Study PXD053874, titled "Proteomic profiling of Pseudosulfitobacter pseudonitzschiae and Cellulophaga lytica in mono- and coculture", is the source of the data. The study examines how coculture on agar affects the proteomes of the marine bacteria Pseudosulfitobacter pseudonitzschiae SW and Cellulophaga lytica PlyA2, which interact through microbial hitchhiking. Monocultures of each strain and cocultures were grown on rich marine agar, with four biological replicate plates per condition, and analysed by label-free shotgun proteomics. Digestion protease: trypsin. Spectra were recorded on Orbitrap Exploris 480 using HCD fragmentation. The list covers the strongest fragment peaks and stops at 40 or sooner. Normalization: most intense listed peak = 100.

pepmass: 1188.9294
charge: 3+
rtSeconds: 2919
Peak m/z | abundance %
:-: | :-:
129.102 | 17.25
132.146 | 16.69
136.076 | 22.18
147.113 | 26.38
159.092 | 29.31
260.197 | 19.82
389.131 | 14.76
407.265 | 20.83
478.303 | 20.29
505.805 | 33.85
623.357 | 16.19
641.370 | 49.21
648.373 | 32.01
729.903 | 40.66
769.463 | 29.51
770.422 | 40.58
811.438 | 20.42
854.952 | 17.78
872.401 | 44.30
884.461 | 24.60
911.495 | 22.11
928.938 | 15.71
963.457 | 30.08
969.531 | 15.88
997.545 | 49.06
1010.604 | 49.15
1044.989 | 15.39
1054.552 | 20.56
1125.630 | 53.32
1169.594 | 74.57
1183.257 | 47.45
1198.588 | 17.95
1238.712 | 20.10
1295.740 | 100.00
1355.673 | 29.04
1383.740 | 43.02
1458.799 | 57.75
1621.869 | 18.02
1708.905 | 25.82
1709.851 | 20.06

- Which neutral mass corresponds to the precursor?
  It comes to 3563.766 Da, via (m/z − 1.00728) × 3.

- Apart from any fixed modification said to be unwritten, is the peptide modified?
  Negative.

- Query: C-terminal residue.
  Lysine (K).

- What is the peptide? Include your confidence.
  GSLNRIENLGDWSADDLSYYGLDGAIKYAFLK, probability 0.99

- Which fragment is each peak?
  - y1-H2O, 129.102
- imm Y, 136.076
- y1, 147.113
- imm W, 159.092
- y2, 260.197
- int(SADD), 389.131
- y3, 407.265
- y4, 478.303
- y9²⁺, 505.805
- b6-H2O, 623.357
- b6, 641.370
- y12²⁺, 648.373
- y13²⁺, 729.903
- y6, 769.463
- b7, 770.422
- y14²⁺, 811.438
- y15²⁺, 854.952
- b16²⁺, 872.401
- b8, 884.461
- y16²⁺, 911.495
- b17²⁺, 928.938
- b18-H2O²⁺, 963.457
- b9, 997.545
- y9, 1010.604
- b19-H2O²⁺, 1044.989
- y10, 1125.630
- b11, 1169.594
- prec-NH3³⁺, 1183.257
- y21²⁺, 1198.588
- y11, 1238.712
- y12, 1295.740
- b12, 1355.673
- y13, 1458.799
- y14, 1621.869
- y15, 1708.905
- b31²⁺, 1709.851

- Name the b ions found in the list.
  b6, b7, b8, b9, b11, b12, b16, b17 and b31.

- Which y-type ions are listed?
  y1, y2, y3, y4, y6, y9, y10, y11, y12, y13, y14, y15, y16 and y21.

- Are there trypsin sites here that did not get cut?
  2 missed: after R5 and K27.